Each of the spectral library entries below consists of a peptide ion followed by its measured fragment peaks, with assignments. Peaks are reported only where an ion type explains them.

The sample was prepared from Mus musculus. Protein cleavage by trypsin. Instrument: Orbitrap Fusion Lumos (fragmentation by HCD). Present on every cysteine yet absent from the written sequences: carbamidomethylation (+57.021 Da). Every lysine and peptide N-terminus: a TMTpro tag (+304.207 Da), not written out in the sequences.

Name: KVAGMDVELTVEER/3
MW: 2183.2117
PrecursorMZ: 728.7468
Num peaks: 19
175.119 100 y1
304.162 96 y2
305.215 26 cleaved tag
369.262 46 b1++
418.797 34 b2++
454.315 28 b3++
605.860 73 b6++
655.396 32 b7++
719.916 65 b8++
746.406 39 y6
817.977 30 b10-H2O++
974.517 98 y8
1089.546 24 y9
1277.604 34 y11
1278.606 41 y11 13C
1348.644 32 y12
1349.646 45 y12 13C
1447.710 36 y13
1448.711 36 y13 13C
Estimated confidence: confident

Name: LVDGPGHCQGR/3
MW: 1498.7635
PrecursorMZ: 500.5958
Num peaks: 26
110.071 62 imm. H
155.082 8 internal GP
158.093 9 y1-NH3
175.119 42 y1
232.141 12 y2
305.215 17 cleaved tag
329.148 61 y5++
357.659 15 y6++
360.200 24 y3
390.304 20 a1
406.186 44 y7++
418.299 70 b1
434.696 69 y8++
494.592 12 parent-H2O+++
503.204 8 y4-NH3
517.368 32 b2
520.231 100 y4
632.395 75 b3
657.290 42 y5
689.417 58 b4
714.311 74 y6
811.365 26 y7
843.492 23 b6
868.386 49 y8
983.413 28 y9
1082.483 24 y10
Estimated confidence: confident